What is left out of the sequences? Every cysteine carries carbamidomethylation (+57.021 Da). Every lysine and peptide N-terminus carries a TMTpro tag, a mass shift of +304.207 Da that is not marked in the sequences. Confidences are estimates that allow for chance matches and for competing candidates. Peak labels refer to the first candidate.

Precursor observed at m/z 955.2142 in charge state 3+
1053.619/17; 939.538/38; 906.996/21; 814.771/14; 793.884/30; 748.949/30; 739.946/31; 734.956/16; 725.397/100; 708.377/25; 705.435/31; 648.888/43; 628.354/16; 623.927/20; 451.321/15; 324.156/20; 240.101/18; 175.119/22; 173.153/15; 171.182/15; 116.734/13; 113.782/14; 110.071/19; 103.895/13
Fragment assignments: y1 +R = 175.119 | y5 = 628.354 | y6 +P = 725.397 | y8 +TI = 939.538 | b6^2 = 648.888 | b7^2 +L = 705.435 | b8^2 +S = 748.949 | y6-NH3 = 708.377 | b8-H2O^2 = 739.946 | int(PPE) = 324.156
Candidates, best first:
1) KDLTTELSWELTIPPEVQR: very likely, 90%
PTMs: only the fixed ones; Molecular formula: C117[13C]14H213N27[15N]4O39; Intensity explained: 60%; Cleavages seen: 7 of 18; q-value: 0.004; Protein: ER membrane protein complex subunit 1 (Emc1, Q8C7X2)

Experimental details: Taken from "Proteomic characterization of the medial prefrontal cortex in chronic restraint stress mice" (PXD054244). This sample is of Mus musculus origin. Conditions of this sample: material: medial prefrontal cortex. Digestion enzyme: trypsin. MS instrument: Orbitrap Fusion Lumos.